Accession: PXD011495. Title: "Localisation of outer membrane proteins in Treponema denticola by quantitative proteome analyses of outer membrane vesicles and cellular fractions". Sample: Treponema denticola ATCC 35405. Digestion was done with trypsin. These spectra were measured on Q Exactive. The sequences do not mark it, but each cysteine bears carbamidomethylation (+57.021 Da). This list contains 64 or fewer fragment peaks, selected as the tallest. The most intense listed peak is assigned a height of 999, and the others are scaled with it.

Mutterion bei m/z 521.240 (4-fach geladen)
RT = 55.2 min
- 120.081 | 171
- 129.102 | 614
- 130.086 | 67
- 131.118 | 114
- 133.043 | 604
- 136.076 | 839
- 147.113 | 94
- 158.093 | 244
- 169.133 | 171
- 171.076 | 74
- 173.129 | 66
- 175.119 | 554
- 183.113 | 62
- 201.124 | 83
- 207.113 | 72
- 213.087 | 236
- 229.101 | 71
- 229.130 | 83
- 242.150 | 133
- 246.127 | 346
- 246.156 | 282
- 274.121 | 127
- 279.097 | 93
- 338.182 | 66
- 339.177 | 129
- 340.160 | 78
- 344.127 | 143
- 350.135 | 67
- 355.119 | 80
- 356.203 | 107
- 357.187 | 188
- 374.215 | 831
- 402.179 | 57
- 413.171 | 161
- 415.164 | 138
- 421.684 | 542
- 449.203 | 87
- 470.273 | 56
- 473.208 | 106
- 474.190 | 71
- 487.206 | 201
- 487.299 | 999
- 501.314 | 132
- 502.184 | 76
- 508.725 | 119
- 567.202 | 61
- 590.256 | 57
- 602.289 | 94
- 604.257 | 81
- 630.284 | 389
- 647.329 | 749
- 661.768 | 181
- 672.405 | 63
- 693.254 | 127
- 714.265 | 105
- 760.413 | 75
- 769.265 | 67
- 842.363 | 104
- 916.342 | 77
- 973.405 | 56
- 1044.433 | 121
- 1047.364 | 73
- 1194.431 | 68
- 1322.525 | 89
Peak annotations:
175.119  y1 +R
246.156  y2 +A
374.215  y3 +Q
487.299  y4 +I
647.329  y5 +C
760.413  y6 +L
630.284  b5
842.363  b7 +PD
421.684  b7(2+)
973.405  b8 +M
487.206  b8(2+)
1044.433  b9 +A
604.257  b10(2+) +Y
1322.525  b11 +D
661.768  b11(2+)
158.093  y1-NH3
229.130  y2-NH3
356.203  y3-H2O
357.187  y3-NH3
470.273  y4-NH3
413.171  b7-NH3(2+)
602.289  a5
213.087  internal PD
242.150  internal IQ
246.127  internal LC-CO
274.121  internal LC
279.097  internal YD
344.127  internal PDM
350.135  internal AYD
355.119  internal GCH
402.179  internal CIQ
415.164  internal PDMA
502.184  internal FGCH
693.254  internal PDMAYD
120.081  F immonium
133.043  C(cam) immonium
136.076  Y immonium
Proposed sequence: KFGCHPDMAYDLCIQAR, firm
Modified residues: only the fixed ones
Theoretical neutral mass: 2080.9281 Da
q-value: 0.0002
From protein: ornithine decarboxylase (TDE_1109, Q73NP3)
Order taken from the database: K1-H5, P6-D7